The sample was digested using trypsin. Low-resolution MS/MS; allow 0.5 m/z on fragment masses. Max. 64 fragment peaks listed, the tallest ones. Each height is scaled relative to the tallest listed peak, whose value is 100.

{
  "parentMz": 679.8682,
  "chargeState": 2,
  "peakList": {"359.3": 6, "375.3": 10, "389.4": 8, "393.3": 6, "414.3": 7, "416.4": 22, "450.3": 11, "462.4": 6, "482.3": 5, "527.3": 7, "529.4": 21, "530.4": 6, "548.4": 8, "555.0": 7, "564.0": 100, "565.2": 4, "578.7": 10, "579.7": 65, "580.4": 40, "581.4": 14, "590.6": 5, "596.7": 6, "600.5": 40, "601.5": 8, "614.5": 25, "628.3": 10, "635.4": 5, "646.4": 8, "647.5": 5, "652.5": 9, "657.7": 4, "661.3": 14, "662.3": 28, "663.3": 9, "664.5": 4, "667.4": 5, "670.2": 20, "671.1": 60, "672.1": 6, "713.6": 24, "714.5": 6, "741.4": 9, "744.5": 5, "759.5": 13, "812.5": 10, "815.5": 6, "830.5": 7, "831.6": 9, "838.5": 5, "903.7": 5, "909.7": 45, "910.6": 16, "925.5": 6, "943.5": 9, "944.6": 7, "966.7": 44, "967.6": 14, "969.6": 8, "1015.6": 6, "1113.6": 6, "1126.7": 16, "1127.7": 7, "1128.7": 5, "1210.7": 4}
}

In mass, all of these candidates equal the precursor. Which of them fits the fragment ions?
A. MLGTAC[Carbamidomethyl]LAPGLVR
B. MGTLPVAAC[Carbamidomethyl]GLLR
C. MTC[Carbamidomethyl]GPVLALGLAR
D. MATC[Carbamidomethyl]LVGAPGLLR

Answer: C
The matched b and y ions number 2 for A, 3 for B, 18 for C and 3 for D.

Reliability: very strong
Peak annotations: y11^2 at 564.0 | parent-18^2 at 671.1 | y9 at 909.7 | y10 at 966.7 | y6 at 600.5 | y12^2 at 614.5 | y7 at 713.6 | y4 at 416.4 | y5 at 529.4 | y9+i at 910.6 | y11 at 1126.7 | y10+i at 967.6 | b7 at 759.5 | b4 at 450.3 | b8-18 or y8 at 812.5 | b6-18 at 628.3 | b3-18 at 375.3 | b7-18 at 741.4 | b9 at 943.5 | b6 at 646.4 | y6+i at 601.5 | b8 at 830.5 | y11+i at 1127.7 | b9+i at 944.6 | b11 at 1113.6 | y5+i at 530.4 | y7+i at 714.5 | b3 at 393.3 | b9-18 at 925.5 | y3 at 359.3 | y12-17 at 1210.7